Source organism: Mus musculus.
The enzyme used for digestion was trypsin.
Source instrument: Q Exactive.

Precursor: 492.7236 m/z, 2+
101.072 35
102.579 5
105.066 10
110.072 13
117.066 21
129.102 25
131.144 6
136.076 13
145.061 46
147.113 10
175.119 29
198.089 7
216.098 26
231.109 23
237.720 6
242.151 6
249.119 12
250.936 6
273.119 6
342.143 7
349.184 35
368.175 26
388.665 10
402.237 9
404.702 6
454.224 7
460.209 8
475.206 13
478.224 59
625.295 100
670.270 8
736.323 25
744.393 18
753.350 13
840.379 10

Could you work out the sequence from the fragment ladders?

Given a precursor m/z of 492.7236 and a charge of 2+, the neutral mass equals 983.433 Da.

With water plus a proton (19.018) as the starting point, the y ladder from the C-terminus reads:
y1 175.119: +156.101 = R
y3 349.184: +174.065 = a gap, perhaps A + C, or S + S
y4 478.224: +129.040 = E
y5 625.295: +147.071 = F
y6 753.350: +128.055 = Q
y7 840.379: +87.029 = S
From the final y ion to the whole peptide (MH+): 144.06 = a gap, perhaps G + S

That gives (144.06 Da)SQFE(174.065 Da)R; these steps do not settle the rest.

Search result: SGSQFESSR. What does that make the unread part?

SG accounts for the 144.06 gap (calc. 144.053).
SS accounts for the 174.065 gap (calc. 174.064).
The peptide's calculated mass is 983.431 Da.

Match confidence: 0.99
Annotation: imm(Q) at 101.072 | a2 at 117.066 | b2 at 145.061 | y1 at 175.119 | internal-SQ-H2O at 198.089 | internal-SQ at 216.098 | internal-GSQ at 273.119 | b4-H2O at 342.143 | y3 at 349.184 | y6-H2O 2+ at 368.175 | y4-H2O at 460.209 | y4 at 478.224 | y5 at 625.295 | y6-NH3 at 736.323 | y6 at 753.350 | y7 at 840.379